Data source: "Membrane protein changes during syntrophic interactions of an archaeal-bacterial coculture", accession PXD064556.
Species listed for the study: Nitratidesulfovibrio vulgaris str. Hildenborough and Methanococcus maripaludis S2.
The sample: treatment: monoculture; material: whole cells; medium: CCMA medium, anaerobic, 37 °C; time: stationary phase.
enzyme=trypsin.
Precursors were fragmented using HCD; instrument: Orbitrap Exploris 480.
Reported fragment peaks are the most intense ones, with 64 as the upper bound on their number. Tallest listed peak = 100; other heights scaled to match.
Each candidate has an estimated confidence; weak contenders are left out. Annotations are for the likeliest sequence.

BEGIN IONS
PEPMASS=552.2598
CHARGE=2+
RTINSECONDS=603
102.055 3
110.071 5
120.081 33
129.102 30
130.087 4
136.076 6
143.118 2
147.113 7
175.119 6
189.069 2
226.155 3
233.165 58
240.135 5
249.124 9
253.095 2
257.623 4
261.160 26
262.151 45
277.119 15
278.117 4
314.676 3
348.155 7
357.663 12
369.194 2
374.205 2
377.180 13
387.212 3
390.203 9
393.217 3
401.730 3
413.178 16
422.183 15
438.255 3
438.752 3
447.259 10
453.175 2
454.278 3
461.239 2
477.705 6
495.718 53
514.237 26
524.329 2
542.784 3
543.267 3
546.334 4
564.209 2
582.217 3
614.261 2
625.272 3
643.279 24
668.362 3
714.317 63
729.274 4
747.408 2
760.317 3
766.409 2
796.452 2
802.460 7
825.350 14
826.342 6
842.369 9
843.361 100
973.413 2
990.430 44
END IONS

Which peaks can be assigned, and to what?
{"175.119": "y1 +R", "262.151": "y2 +S", "377.180": "y3 +D", "514.237": "y4 +H", "257.623": "y4^2", "643.279": "y5 +E", "714.317": "y6 +A", "357.663": "y6^2", "843.361": "y7 +E", "422.183": "y7^2", "990.430": "y8 +F", "495.718": "y8^2", "261.160": "b2 +IF", "390.203": "b3 +E", "461.239": "b4 +A", "842.369": "b7 +EHD", "625.272": "y5-H2O", "825.350": "y7-H2O", "826.342": "y7-NH3", "413.178": "y7-H2O^2", "233.165": "a2", "249.124": "internal-FE-CO", "253.095": "internal-HD", "277.119": "internal-FE", "348.155": "internal-FEA", "453.175": "internal-AEHD", "102.055": "imm E", "110.071": "imm H", "120.081": "imm F"}

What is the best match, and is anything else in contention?
  IFEAEHDSR - 0.99